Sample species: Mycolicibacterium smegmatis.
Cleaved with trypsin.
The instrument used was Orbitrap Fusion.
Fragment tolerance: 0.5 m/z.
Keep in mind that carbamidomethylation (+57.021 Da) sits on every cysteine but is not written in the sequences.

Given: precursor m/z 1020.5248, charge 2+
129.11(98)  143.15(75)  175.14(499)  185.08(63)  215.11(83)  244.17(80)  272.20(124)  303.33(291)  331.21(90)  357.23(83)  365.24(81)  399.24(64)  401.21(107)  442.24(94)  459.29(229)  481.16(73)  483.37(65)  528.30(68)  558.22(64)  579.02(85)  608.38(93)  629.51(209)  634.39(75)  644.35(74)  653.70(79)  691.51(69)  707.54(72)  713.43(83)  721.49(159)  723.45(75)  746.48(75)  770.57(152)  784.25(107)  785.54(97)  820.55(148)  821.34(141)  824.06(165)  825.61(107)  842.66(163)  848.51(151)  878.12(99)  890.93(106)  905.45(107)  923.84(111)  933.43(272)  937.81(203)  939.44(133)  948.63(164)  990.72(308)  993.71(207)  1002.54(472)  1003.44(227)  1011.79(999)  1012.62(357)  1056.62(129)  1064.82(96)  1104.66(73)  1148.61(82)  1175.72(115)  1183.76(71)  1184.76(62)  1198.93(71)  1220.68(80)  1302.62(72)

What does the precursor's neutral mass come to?
In daltons, 2039.035, from (m/z − 1.00728) × 2.

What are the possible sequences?
WGLNHLVFHAPGHDQRR
Confidence: near certain

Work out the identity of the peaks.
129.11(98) [?]  143.15(75) [?]  175.14(499) [y1]  185.08(63) [?]  215.11(83) [?]  244.17(80) [b2]  272.20(124) [?]  303.33(291) [?]  331.21(90) [y2]  357.23(83) [b3]  365.24(81) [?]  399.24(64) [?]  401.21(107) [?]  442.24(94) [y3-17]  459.29(229) [y3]  481.16(73) [?]  483.37(65) [?]  528.30(68) [y9-18^2]  558.22(64) [?]  579.02(85) [?]  608.38(93) [b5]  629.51(209) [?]  634.39(75) [?]  644.35(74) [?]  653.70(79) [?]  691.51(69) [?]  707.54(72) [?]  713.43(83) [?]  721.49(159) [b6]  723.45(75) [?]  746.48(75) [?]  770.57(152) [?]  784.25(107) [?]  785.54(97) [y13^2]  820.55(148) [b7]  821.34(141) [?]  824.06(165) [?]  825.61(107) [?]  842.66(163) [y14^2]  848.51(151) [y7-17]  878.12(99) [?]  890.93(106) [?]  905.45(107) [?]  923.84(111) [?]  933.43(272) [?]  937.81(203) [?]  939.44(133) [?]  948.63(164) [?]  990.72(308) [?]  993.71(207) [?]  1002.54(472) [?]  1003.44(227) [?]  1011.79(999) [precursor-18^2]  1012.62(357) [?]  1056.62(129) [y9-17]  1064.82(96) [?]  1104.66(73) [b9]  1148.61(82) [?]  1175.72(115) [b10]  1183.76(71) [?]  1184.76(62) [?]  1198.93(71) [?]  1220.68(80) [y10]  1302.62(72) [y11-17]

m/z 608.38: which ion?
Identity of m/z 608.38: b5 - the first 5 residues (WGLNH), charge 1+.

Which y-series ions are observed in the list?
y1, y2, y3, y10, y13 and y14.

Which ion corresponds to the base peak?
What appears at m/z 1011.79 is precursor-18^2, namely the whole peptide after loss of water.